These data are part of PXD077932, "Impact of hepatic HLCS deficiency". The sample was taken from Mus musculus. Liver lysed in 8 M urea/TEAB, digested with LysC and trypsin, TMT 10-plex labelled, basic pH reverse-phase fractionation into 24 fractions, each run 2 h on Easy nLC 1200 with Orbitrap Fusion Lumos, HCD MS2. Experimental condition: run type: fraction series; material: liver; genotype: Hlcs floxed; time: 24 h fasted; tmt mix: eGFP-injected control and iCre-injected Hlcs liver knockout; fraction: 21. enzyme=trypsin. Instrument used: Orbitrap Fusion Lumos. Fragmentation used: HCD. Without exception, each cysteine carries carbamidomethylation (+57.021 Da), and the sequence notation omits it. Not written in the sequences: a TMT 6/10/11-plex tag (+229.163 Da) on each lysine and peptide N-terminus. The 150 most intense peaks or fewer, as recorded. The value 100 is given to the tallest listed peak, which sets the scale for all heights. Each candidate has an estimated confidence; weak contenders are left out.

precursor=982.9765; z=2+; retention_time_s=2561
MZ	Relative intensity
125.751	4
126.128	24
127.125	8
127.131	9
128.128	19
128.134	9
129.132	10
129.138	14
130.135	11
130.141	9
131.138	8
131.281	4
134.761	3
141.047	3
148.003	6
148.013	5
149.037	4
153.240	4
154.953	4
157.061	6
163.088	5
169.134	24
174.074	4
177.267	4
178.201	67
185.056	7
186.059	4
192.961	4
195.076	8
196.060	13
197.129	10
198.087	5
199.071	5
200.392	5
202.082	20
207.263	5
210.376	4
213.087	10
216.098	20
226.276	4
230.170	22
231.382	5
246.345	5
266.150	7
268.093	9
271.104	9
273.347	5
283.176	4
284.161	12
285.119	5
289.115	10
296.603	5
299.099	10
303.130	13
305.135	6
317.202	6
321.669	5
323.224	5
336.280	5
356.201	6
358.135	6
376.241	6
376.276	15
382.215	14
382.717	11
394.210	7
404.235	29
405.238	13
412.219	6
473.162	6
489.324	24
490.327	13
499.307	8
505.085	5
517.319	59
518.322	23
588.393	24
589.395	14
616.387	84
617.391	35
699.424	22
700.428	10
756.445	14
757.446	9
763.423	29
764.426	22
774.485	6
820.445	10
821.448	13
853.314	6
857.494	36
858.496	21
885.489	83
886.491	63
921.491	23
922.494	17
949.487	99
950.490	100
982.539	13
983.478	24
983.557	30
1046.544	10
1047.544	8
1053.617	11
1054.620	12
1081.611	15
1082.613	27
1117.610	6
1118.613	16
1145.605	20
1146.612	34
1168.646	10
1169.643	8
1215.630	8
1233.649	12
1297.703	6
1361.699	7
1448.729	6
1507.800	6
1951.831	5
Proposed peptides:
1. SSIVM(ox)GEPVSQSSNSNP (prob. 0.99)
Monoisotopic mass: 1963.9360 Da
Precursor error: +1.3 ppm
Matched intensity: 63%
Bonds covered: 9 of 16
Protein: Polyribonucleotide nucleotidyltransferase 1, mitochondrial (Pnpt1, Q8K1R3)
Protein positions: 767-783
Protein's organism: Mus musculus
Neutral mass: 1963.938 Da
Fragment ions: 126.128 (tag reporter) | 127.125 (tag reporter) | 127.131 (tag reporter) | 128.128 (tag reporter) | 128.134 (tag reporter) | 129.132 (tag reporter) | 129.138 (tag reporter) | 130.135 (tag reporter) | 130.141 (tag reporter) | 131.138 (tag reporter) | 213.087 (y2-NH3+) | 230.170 (tag ion) | 266.150 (internal PVS-H2O) | 271.104 (internal SSN-H2O) | 284.161 (internal PVS) | 285.119 (internal SQS-H2O) | 289.115 (internal SSN) | 303.130 (internal SQS) | 317.202 (b1+) | 376.241 (a2+) | 404.235 (b2+) | 405.238 (b2+ iso1) | 412.219 (internal PVSQ) | 489.324 (a3+) | 490.327 (a3+ iso1) | 499.307 (b3-H2O+) | 517.319 (b3+) | 518.322 (b3+ iso1) | 588.393 (a4+) | 589.395 (a4+ iso1) | 616.387 (b4+) | 617.391 (b4+ iso1) | 699.424 (b5-CH4SO+) | 700.428 (b5-CH4SO+ iso1) | 756.445 (b6-CH4SO+) | 757.446 (b6-CH4SO+ iso1) | 763.423 (b5+) | 764.426 (b5+ iso1) | 820.445 (b6+) | 885.489 (b7-CH4SO+) | 886.491 (b7-CH4SO+ iso1) | 921.491 (a7+) | 922.494 (a7+ iso1) | 949.487 (b7+) | 950.490 (b7+ iso1) | 982.539 (b8-CH4SO+) | 1046.544 (b8+) | 1047.544 (b8+ iso1) | 1081.611 (b9-CH4SO+) | 1117.610 (a9+) | 1145.605 (b9+) | 1168.646 (b10-CH4SO+) | 1169.643 (b10-CH4SO+ iso1)